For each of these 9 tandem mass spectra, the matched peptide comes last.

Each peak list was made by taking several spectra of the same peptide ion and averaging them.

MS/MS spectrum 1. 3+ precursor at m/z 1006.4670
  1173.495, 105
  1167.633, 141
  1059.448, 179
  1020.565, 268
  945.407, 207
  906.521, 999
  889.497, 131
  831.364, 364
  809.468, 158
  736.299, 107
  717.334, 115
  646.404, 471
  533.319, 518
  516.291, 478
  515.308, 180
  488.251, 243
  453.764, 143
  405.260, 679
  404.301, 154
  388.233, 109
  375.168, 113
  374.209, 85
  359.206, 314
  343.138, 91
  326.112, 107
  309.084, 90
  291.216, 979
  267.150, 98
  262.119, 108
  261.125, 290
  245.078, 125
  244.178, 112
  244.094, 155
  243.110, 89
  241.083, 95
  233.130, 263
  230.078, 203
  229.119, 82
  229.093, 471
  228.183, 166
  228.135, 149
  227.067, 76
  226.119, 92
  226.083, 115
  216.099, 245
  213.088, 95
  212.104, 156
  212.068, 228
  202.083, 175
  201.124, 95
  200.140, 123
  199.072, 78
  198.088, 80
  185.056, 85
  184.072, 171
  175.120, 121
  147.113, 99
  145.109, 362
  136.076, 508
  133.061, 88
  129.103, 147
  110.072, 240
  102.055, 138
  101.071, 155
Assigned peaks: 291.216: y1, 405.260: y2, 533.319: y3, 646.404: y4, 809.468: y5, 906.521: y6, 453.764: y6++, 1020.565: y7, 1167.633: y8, 244.178: b1, 359.206: b2, 488.251: b3, 831.364: b6, 945.407: b7, 1059.448: b8, 1173.495: b9, 388.233: y2-NH3, 515.308: y3-H2O, 516.291: y3-NH3, 889.497: y6-NH3, 184.072: int(NS-H2O), 198.088: int(SQ-H2O), 202.083: int(NS), 212.104: int(NP), 216.099: int(SQ), 226.083: int(EN-H2O), 227.067: int(DE-H2O), 229.093: int(NN), 230.078: int(ND), 233.130: int(PY-CO), 243.110: int(QN), 244.094: int(EN), 245.078: int(DE), 261.125: int(PY), 262.119: int(FN), 343.138: int(NNN), 374.209: int(PYI), 375.168: int(NPY), 101.071: Imm-Q, 102.055: Imm-E, 136.076: Imm-Y, 145.109: whole tag
Putative IDs:
* [iTRAQ4plex]-VDENNDNNNNNSSQFFNPYIQNK[iTRAQ4plex] (prob. 99%)

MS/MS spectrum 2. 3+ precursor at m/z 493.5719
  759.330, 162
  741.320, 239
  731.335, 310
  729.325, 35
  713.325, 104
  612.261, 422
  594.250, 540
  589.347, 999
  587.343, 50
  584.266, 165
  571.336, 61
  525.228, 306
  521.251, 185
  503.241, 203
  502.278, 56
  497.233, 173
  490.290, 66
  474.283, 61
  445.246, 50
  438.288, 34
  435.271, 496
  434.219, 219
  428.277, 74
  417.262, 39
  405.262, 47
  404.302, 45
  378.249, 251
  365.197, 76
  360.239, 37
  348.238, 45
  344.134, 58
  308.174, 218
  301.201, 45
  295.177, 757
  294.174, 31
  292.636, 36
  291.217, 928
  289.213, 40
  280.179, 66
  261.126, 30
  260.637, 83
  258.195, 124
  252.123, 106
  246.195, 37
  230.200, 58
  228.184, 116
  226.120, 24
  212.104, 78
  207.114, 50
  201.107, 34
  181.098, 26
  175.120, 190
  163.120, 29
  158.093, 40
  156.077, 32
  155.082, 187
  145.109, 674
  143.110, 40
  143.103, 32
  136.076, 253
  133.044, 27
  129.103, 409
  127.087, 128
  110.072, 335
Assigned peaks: 291.217: y1, 378.249: y2, 435.271: y3, 589.347: y5, 295.177: y5++, 308.174: b1, 365.197: b2, 525.228: b3, 612.261: b4, 759.330: b5, 360.239: y2-H2O, 417.262: y3-H2O, 474.283: y4-H2O, 571.336: y5-H2O, 594.250: b4-H2O, 741.320: b5-H2O, 280.179: a1, 497.233: a3, 584.266: a4, 731.335: a5, 127.087: int(PG-CO), 155.082: int(PG), 212.104: int(PGG), 133.044: Imm-C(cam), 136.076: Imm-Y, 145.109: whole tag
Putative IDs:
* [iTRAQ4plex]-YGC[Carbamidomethyl]SFMPGGSK[iTRAQ4plex] (prob. 99%)

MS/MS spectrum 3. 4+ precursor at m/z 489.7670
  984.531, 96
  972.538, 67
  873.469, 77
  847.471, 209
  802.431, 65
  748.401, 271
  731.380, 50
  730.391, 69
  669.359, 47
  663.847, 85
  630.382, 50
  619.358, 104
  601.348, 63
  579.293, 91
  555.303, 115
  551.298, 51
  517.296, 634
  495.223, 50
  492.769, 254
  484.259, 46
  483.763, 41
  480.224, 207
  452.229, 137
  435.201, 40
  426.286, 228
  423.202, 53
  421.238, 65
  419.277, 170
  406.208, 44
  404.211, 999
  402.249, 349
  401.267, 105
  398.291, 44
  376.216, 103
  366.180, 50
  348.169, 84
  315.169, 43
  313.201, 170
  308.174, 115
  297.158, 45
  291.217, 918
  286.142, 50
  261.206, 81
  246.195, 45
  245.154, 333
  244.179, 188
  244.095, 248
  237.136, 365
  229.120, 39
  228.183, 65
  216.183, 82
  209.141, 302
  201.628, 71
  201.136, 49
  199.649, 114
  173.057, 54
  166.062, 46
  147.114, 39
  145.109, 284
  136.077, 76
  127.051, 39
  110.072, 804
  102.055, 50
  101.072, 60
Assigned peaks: 291.217: y1, 419.277: y2, 619.358: y4, 748.401: y5, 847.471: y6, 984.531: y7, 492.769: y7++, 663.847: y11++, 244.179: b1, 404.211: b2, 517.296: b3, 630.382: b4, 802.431: b6, 873.469: b7, 972.538: b8, 555.303: b9++, 669.359: b11++, 401.267: y2-H2O, 402.249: y2-NH3, 201.628: y2-NH3++, 601.348: y4-H2O, 730.391: y5-H2O, 731.380: y5-NH3, 483.763: y7-H2O++, 484.259: y7-NH3++, 216.183: a1, 376.216: a2, 173.057: int(GD), 209.141: int(VH-CO), 229.120: int(VE), 237.136: int(VH), 244.095: int(GDA), 286.142: int(LGD), 308.174: int(AVH), 348.169: int(HVE-H2O), 366.180: int(HVE), 423.202: int(DAVH), 495.223: int(HVEE), 101.072: Imm-Q, 102.055: Imm-E, 110.072: Imm-H, 145.109: whole tag
Putative IDs:
* [iTRAQ4plex]-VC[Carbamidomethyl]ILGDAVHVEEAQK[iTRAQ4plex] (prob. 99%)

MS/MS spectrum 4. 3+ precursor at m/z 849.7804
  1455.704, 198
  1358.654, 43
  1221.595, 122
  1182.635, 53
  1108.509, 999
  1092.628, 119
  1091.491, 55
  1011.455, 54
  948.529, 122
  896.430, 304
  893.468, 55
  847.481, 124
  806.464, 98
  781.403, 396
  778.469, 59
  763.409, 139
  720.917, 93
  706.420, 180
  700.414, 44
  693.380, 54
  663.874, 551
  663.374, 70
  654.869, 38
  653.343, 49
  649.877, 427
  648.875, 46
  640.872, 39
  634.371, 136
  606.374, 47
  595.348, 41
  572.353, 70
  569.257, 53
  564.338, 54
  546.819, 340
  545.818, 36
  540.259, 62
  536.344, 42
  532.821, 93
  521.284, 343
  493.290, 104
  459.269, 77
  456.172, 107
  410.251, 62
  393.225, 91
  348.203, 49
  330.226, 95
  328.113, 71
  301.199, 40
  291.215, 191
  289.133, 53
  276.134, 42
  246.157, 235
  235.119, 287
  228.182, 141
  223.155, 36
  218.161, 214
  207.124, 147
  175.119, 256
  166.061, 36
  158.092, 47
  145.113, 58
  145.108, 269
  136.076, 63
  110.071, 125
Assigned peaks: 175.119: y1, 540.259: y4, 653.343: y5, 781.403: y6, 896.430: y7, 1011.455: y8, 1108.509: y9, 1221.595: y10, 1358.654: y11, 1455.704: y12, 246.157: b1, 393.225: b2, 521.284: b3, 634.371: b4, 763.409: b5, 1092.628: b7, 546.819: b7++, 595.348: b8++, 663.874: b9++, 158.092: y1-NH3, 289.133: y2-NH3, 1091.491: y9-NH3, 654.869: b9-H2O++, 218.161: a1, 493.290: a3, 606.374: a4, 207.124: int(PH-CO), 235.119: int(PH), 276.134: int(FQ), 328.113: int(PDD), 330.226: int(GK[iTRAQ4plex]), 348.203: int(PHI), 456.172: int(PDDQ), 459.269: int(EGK[iTRAQ4plex]), 564.338: int(GK[iTRAQ4plex]PH), 569.257: int(PDDQL), 572.353: int(LEGK[iTRAQ4plex]), 110.071: Imm-H, 145.108: whole tag
Putative IDs:
* [iTRAQ4plex]-TFQLEGK[iTRAQ4plex]PHIPDDQLSFMR (prob. 99%)

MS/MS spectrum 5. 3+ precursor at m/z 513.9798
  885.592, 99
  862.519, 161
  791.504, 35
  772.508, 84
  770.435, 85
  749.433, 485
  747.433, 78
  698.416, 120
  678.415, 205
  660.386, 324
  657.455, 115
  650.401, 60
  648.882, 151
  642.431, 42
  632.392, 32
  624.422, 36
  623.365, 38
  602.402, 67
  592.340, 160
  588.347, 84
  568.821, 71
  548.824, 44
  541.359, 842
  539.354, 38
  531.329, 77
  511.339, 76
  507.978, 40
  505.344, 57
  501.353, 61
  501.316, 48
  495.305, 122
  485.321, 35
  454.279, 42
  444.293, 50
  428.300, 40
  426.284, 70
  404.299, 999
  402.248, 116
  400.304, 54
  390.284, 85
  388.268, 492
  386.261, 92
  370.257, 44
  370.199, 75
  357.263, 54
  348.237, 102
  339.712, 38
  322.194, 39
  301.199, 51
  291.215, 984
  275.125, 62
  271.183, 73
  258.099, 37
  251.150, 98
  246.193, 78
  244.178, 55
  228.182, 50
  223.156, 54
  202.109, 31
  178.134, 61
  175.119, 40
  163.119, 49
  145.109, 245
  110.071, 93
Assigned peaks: 291.215: y1, 404.299: y2, 541.359: y3, 271.183: y3++, 339.712: y4++, 791.504: y5, 548.824: y8++, 592.340: y9++, 648.882: y10++, 244.178: b1, 357.263: b2, 444.293: b3, 531.329: b4, 749.433: b6, 862.519: b7, 568.821: b9++, 426.284: b3-H2O, 660.386: b5-H2O, 507.978: precursor-H2O+++, 223.156: int(LH-CO), 251.150: int(LH), 275.125: int(HH), 110.071: Imm-H, 145.109: whole tag
Putative IDs:
* [iTRAQ4plex]-VISSFALHHLK[iTRAQ4plex] (prob. 99%)

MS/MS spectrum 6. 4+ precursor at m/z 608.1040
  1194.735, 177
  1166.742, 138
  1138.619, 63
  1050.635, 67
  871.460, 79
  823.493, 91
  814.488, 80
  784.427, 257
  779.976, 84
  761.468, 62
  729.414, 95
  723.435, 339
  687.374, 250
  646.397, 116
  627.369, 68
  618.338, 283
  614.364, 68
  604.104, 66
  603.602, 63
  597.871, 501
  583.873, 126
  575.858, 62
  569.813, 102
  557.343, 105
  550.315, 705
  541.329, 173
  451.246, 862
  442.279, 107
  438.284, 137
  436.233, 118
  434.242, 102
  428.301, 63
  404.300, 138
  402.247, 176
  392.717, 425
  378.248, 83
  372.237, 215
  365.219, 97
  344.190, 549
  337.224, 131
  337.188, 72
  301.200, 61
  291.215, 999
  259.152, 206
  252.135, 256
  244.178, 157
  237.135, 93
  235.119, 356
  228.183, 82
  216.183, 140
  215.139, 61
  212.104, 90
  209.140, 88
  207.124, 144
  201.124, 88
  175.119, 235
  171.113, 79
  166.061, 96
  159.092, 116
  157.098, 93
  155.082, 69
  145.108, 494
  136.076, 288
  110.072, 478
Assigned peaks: 291.215: y1, 451.246: y2, 550.315: y3, 687.374: y4, 344.190: y4++, 784.427: y5, 392.717: y5++, 871.460: y6, 436.233: y6++, 1138.619: y9, 569.813: y9++, 618.338: y10++, 729.414: y19+++, 244.178: b1, 428.301: b3, 557.343: b4, 614.364: b5, 442.279: b7++, 541.329: b9++, 1194.735: b10, 597.871: b10++, 646.397: b11++, 723.435: b13++, 779.976: b14++, 823.493: b15++, 627.369: b17+++, 814.488: b15-H2O++, 216.183: a1, 1166.742: a10, 603.602: precursor-H2O++++, 155.082: int(PG), 171.113: int(GL), 201.124: int(IS), 207.124: int(PH-CO), 209.140: int(HV-CO), 215.139: int(TI), 235.119: int(PH), 237.135: int(HV), 252.135: int(PPG), 365.219: int(IPPG), 110.072: Imm-H, 145.108: whole tag
Putative IDs:
* [iTRAQ4plex]-VALEGLRPTIPPGISPHVC[Carbamidomethyl]K[iTRAQ4plex] (prob. 99%)

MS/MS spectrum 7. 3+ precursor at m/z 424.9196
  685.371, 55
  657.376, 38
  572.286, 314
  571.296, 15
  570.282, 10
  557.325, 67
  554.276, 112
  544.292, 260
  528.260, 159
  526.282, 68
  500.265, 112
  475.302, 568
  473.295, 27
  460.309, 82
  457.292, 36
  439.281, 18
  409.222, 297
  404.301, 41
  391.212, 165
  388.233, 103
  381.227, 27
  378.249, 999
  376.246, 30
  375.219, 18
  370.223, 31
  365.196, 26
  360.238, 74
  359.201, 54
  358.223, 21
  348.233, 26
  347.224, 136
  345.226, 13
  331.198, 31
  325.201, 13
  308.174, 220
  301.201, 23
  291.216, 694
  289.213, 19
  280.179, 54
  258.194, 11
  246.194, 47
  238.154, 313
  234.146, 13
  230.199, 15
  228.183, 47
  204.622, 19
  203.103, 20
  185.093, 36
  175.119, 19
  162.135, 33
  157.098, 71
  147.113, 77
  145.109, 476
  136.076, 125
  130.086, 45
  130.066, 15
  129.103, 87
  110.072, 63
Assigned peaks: 291.216: y1, 378.249: y2, 475.302: y3, 238.154: y3++, 308.174: b1, 409.222: b2, 572.286: b3, 685.371: b4, 360.238: y2-H2O, 457.292: y3-H2O, 391.212: b2-H2O, 554.276: b3-H2O, 280.179: a1, 381.227: a2, 544.292: a3, 657.376: a4, 157.098: int(PS-CO), 185.093: int(PS), 136.076: Imm-Y, 145.109: whole tag
Putative IDs:
* [iTRAQ4plex]-YTYIIPSK[iTRAQ4plex] (prob. 99%)

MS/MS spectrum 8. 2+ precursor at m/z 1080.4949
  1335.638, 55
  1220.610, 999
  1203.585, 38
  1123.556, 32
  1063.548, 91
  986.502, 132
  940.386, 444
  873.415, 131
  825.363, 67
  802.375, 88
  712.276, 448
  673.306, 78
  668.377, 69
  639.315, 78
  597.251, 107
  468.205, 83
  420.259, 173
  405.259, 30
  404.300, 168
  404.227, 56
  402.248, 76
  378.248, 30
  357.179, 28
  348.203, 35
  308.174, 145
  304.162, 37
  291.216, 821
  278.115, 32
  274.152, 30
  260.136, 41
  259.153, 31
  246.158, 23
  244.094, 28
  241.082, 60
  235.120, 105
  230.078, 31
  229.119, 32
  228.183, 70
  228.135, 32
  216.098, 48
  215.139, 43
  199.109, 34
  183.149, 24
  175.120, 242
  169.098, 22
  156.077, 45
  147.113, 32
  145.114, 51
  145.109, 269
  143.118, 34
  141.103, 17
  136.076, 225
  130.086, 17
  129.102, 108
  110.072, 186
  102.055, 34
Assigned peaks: 175.120: y1, 304.162: y2, 639.315: y5, 802.375: y6, 873.415: y7, 986.502: y8, 1123.556: y9, 1220.610: y10, 1335.638: y11, 308.174: b1, 468.205: b2, 597.251: b3, 712.276: b4, 825.363: b5, 940.386: b6, 1203.585: y10-NH3, 229.119: int(DL), 235.120: int(PH), 348.203: int(PHL), 102.055: Imm-E, 110.072: Imm-H, 136.076: Imm-Y, 145.109: whole tag
Putative IDs:
* [iTRAQ4plex]-YC[Carbamidomethyl]EDLDPHLAYTAYER (prob. 99%)

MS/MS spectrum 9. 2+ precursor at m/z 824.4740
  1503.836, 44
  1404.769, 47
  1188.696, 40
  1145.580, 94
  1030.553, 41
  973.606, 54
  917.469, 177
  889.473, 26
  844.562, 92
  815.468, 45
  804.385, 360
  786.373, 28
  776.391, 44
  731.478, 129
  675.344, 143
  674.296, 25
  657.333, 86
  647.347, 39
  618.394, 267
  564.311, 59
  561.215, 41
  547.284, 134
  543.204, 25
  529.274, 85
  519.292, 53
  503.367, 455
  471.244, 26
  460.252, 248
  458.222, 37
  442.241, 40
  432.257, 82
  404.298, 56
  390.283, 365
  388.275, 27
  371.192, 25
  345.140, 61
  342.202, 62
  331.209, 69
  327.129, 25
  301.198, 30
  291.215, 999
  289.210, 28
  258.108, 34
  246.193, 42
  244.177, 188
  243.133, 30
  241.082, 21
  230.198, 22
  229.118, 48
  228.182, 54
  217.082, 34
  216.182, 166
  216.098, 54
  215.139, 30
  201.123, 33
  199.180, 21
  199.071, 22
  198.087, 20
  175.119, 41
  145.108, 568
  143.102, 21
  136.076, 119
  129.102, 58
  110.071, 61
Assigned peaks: 291.215: y1, 390.283: y2, 503.367: y3, 618.394: y4, 731.478: y5, 844.562: y6, 973.606: y7, 1188.696: y9, 1404.769: y11, 244.177: b1, 331.209: b2, 460.252: b3, 547.284: b4, 675.344: b5, 804.385: b6, 917.469: b7, 1030.553: b8, 1145.580: b9, 442.241: b3-H2O, 529.274: b4-H2O, 657.333: b5-H2O, 786.373: b6-H2O, 216.182: a1, 432.257: a3, 519.292: a4, 647.347: a5, 776.391: a6, 889.473: a7, 815.468: precursor-H2O++, 198.087: int(SQ-H2O), 199.071: int(SE-H2O), 201.123: int(ID-CO), 215.139: int(EL-CO), 216.098: int(SQ), 217.082: int(SE), 229.118: int(ID), 243.133: int(EL), 258.108: int(QE), 327.129: int(ESQ-H2O), 342.202: int(LID), 345.140: int(ESQ), 371.192: int(QEL), 458.222: int(SQEL), 471.244: int(ELID), 145.108: whole tag
Putative IDs:
* [iTRAQ4plex]-VSESQELIDLVK[iTRAQ4plex] (prob. 99%)

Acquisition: Material from Plasmodium falciparum was analysed. Fragmentation by HCD.